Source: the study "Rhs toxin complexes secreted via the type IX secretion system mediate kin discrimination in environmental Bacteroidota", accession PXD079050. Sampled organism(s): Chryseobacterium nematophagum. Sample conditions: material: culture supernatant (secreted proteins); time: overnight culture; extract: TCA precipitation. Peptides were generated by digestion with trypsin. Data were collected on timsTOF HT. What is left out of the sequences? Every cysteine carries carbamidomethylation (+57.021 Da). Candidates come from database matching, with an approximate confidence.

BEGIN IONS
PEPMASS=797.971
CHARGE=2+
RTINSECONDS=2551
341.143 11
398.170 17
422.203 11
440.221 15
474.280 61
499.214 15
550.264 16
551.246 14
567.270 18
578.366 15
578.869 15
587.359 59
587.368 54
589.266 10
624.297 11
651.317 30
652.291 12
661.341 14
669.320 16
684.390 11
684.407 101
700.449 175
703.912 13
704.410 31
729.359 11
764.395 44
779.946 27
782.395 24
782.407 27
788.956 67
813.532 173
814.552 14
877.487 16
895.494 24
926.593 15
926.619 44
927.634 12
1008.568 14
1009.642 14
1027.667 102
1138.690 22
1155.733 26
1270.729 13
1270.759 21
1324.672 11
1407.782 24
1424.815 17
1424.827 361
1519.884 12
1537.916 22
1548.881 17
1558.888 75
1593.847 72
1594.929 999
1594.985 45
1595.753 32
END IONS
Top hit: GLGPDQTLLLLNGKR (prob. 99%)
Modifications: none; Chemical formula: C70H123N21O21; Matched intensity: 82%; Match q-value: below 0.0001; Neutral mass: 1593.927 Da
Interpreted peaks:
474.280 → y4+
587.359 → y5+
700.449 → y6+
813.532 → y7+
926.619 → y8+
1027.667 → y9+
1155.733 → y10+
578.366 → y10++
1270.759 → y11+
684.407 → y12++
1424.827 → y13+
1537.916 → y14+
440.221 → b5+
669.320 → b7+
782.407 → b8+
895.494 → b9+
1008.568 → b10+
1138.690 → y10-NH3+
703.912 → y13-H2O++
704.410 → y13-NH3++
1519.884 → y14-H2O+
422.203 → b5-H2O+
550.264 → b6-H2O+
551.246 → b6-NH3+
651.317 → b7-H2O+
652.291 → b7-NH3+
764.395 → b8-H2O+
877.487 → b9-H2O+
788.956 → parent-H2O++
1594.929 → parent+
398.170 → int. GPDQ
578.869 → y10++ 13C